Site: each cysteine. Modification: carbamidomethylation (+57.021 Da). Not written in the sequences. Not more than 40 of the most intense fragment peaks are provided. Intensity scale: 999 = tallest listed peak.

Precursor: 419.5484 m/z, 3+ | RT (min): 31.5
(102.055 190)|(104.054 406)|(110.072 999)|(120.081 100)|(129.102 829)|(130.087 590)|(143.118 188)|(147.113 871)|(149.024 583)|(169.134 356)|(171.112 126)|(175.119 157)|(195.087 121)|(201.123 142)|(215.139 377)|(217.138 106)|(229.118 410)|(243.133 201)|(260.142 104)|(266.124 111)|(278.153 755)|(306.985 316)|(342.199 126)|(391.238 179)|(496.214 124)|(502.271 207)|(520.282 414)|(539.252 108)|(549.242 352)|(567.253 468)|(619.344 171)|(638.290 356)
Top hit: AGHTEAAVELMK (confidence 99%)
PTMs: none
Molecular formula: C53H89N15O18S
Calculated mass: 1255.6231 Da
Precursor error: +0.2 ppm
Measured neutral mass: 1255.623 Da
Order not shown by the fragments: A1-H3, T4-E5
Peaks accounted for: 102.055 (Imm-E), 104.054 (Imm-M), 110.072 (Imm-H), 129.102 (y(1)-H2O), 130.087 (y(1)-NH3), 143.118 (int(AV-CO)), 147.113 (y(1)), 171.112 (int(AV)), 195.087 (int(GH)), 201.123 (int(VE-CO)), 215.139 (int(EL-CO)), 229.118 (int(VE)), 243.133 (int(EL)), 260.142 (y(2)-H2O), 266.124 (b(3)), 278.153 (y(2)), 391.238 (y(3)), 496.214 (b(5)), 502.271 (y(4)-H2O), 520.282 (y(4)), 549.242 (b(6)-H2O), 567.253 (b(6)), 619.344 (y(5)), 638.290 (b(7))

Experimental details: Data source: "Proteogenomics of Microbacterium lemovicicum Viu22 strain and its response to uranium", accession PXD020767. In terms of species, the sample is from Microbacterium sp. LEw-1055. Sample details: strain: Viu22. Protein digestion was performed with trypsin. The instrument in this experiment was Q Exactive HF.